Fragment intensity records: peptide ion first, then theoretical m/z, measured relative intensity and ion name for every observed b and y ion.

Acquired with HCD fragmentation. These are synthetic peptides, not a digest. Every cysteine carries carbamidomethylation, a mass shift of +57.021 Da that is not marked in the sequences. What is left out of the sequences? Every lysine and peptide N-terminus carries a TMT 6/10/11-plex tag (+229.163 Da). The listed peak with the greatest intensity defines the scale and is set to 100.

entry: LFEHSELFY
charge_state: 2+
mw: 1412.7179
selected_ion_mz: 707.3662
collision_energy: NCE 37
m/z        相対強度       帰属
182.081    4          y1
329.150    8          y2
343.254    6          b1
378.716    70         b4++
422.232    62         b5++
486.753    100        b6++
490.323    12         b2
543.295    21         b7++
616.829    2          b8++
619.365    89         b3
756.424    22         b4
843.456    8          b5
972.499    14         b6
1085.583   4          b7

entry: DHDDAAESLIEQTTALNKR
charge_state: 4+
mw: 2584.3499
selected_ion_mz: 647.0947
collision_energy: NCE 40
m/z        相対強度       帰属
175.119    13         y1
241.632    12         b2++
299.145    18         b3++
345.197    8          b1
356.659    100        b4++
380.256    2          y4++
392.177    52         b5++
427.696    21         b6++
466.298    5          y6++
482.256    7          b2
492.217    8          b7++
516.822    8          y7++
535.733    4          b8++
580.851    12         y8++
597.283    6          b3
645.372    24         y9++
701.914    22         y10++
712.310    17         b4
758.456    4          y11++
783.347    11         b5
801.972    9          y12++
830.541    3          y5
854.384    9          b6
866.494    2          y13++
931.589    6          y6
983.427    4          b7
1032.636   5          y7
1070.459   3          b8
1160.695   3          y8
1289.737   4          y9

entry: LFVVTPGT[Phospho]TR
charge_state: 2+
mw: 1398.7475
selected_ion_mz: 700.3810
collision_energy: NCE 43
m/z        相対強度       帰属
175.119    54         y1
276.167    44         y2
343.254    100        b1
490.323    87         b2
589.391    85         b3
688.460    46         b4
789.507    21         b5

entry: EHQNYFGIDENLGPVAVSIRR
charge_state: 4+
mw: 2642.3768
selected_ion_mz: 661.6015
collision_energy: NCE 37
m/z        相対強度       帰属
175.119    46         y1
248.639    18         b2++
312.669    67         b3++
331.220    13         y2
351.224    2          y6++
359.213    50         b1
369.690    100        b4++
444.304    2          y3
449.285    10         y8++
451.222    25         b5++
477.796    20         y9++
496.272    89         b2
524.756    2          b6++
531.336    6          y4
534.338    11         y10++
553.267    7          b7++
591.359    15         y11++
624.330    22         b3
630.405    5          y5
655.881    29         y12++
701.442    7          y6
713.394    17         y13++
738.373    23         b4
769.936    5          y14++
798.447    31         y15++
871.981    13         y16++
897.563    7          y8
901.437    9          b5
953.513    2          y17++
954.584    11         y9
1048.505   3          b6
1067.668   2          y10
1105.526   2          b7

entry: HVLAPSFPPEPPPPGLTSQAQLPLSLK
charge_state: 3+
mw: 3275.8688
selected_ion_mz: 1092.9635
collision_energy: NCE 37
m/z        相対強度       帰属
325.713    3          b4++
367.229    28         b1
376.276    38         y1
417.755    1          b6++
466.298    38         b2
489.360    10         y2
576.392    21         y3
579.382    54         b3
650.419    100        b4
652.864    2          b10++
689.476    3          y4
749.916    4          b12++
786.529    93         y5
834.503    14         b6
841.506    4          y14++
890.033    51         y15++
899.613    15         y6
938.559    26         y16++
981.572    38         b7
987.085    23         y17++
1027.671   8          y7
1098.708   10         y8
1148.659   2          y20++
1304.720   15         b10
1313.799   3          y10
1401.773   2          b11
1414.847   3          y11
1682.005   3          y14
1779.058   3          y15

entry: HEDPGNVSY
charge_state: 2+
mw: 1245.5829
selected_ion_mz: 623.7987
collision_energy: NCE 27
m/z        相対強度       帰属
182.081    5          y1
269.113    15         y2
367.229    2          b1
383.190    6          b5++
440.212    100        b6++
489.746    43         b7++
496.272    3          b2
533.262    16         b8++
611.299    27         b3
636.299    4          y6
765.373    4          b5
879.416    15         b6
978.484    8          b7
1065.516   1          b8

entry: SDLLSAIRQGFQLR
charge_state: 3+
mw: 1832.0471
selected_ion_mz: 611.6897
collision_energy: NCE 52
m/z        相対強度       帰属
175.119    49         y1
288.203    6          y2
317.202    9          b1
416.262    3          y3
432.229    100        b2
543.329    3          b8++
545.313    38         b3
563.330    2          y4
620.352    6          y5
635.869    2          b10++
658.397    13         b4
701.420    1          y12++
745.429    9          b5
748.410    5          y6
816.466    4          b6
929.551    1          b7

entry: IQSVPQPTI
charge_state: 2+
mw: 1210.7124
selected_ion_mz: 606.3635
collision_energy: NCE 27
m/z        相対強度       帰属
132.102    1          y1
233.150    7          y2
330.202    84         y3
343.254    2          b1
471.313    2          b2
555.314    19         y5
558.345    7          b3
657.413    86         b4
754.466    3          b5
882.525    100        b6

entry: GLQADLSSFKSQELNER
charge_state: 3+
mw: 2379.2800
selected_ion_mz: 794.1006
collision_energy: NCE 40
m/z        相対強度       帰属
175.119    67         y1
287.192    56         b1
304.162    8          y2
400.276    48         b2
418.204    12         y3
528.334    48         b3
531.289    34         y4
599.371    18         b4
616.843    5          y8++
660.331    11         y5
690.378    5          y9++
714.398    100        b5
733.894    6          y10++
753.440    9          b10++
777.410    6          y11++
788.390    8          y6
796.956    5          b11++
827.482    14         b6
833.952    17         y12++
860.985    6          b12++
875.422    18         y7
891.465    2          y13++
914.514    10         b7
925.507    7          b13++
926.984    3          y14++
982.049    2          b14++
991.013    2          y15++
1001.547   5          b8
1103.591   6          b16++
1148.615   3          b9
1232.680   2          y8
1379.748   3          y9
1466.780   2          y10
1553.812   2          y11

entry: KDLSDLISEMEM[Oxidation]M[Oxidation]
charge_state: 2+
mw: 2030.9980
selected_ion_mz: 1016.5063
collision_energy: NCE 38
m/z        相対強度       帰属
166.053    56         y1
313.089    71         y2
442.131    4          y3
565.845    96         b6++
573.172    4          y4
587.428    25         b1
622.387    71         b7++
665.903    50         b8++
702.455    50         b2
730.424    85         b9++
795.944    21         b10++
815.539    13         b3
860.466    33         b11++
902.571    6          b4
1017.598   100        b5
1130.682   46         b6
1243.766   27         b7
1330.798   10         b8
1459.841   12         b9

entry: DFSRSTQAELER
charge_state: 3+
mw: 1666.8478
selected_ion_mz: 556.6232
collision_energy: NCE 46
m/z        相対強度       帰属
175.119    100        y1
304.162    10         y2
345.197    48         b1
368.203    8          b4++
411.719    2          b5++
417.246    26         y3
462.243    6          b6++
492.266    28         b2
526.272    22         b7++
545.286    1          y9++
546.288    12         y4
561.791    11         b8++
579.298    20         b3
588.802    2          y10++
617.325    27         y5
626.312    23         b9++
662.336    13         y11++
682.854    2          b10++
745.384    11         y6
747.375    3          b11++
846.432    11         y7
923.478    2          b6
933.464    19         y8
1051.537   2          b7
1122.574   3          b8
1251.617   2          b9

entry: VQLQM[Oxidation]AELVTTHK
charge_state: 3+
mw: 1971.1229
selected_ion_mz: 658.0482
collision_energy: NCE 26
m/z        相対強度       帰属
257.171    28         y2++
307.695    21         y3++
329.239    7          b1
358.219    42         y4++
376.276    46         y1
407.753    23         y5++
457.297    7          b2
464.295    23         y6++
513.335    71         y2
528.816    4          y7++
564.335    4          y8++
570.381    9          b3
614.382    48         y3
637.852    3          y9++
698.440    29         b4
715.430    100        y4
758.424    3          y11++
798.935    7          b12++
814.498    34         y5
822.453    5          y12++
845.475    14         b5
916.512    9          b6
927.582    14         y6
1045.555   39         b7
1056.625   4          y7
1127.662   3          y8
1158.639   20         b8
1257.707   12         b9
1358.755   3          b10
1459.803   2          b11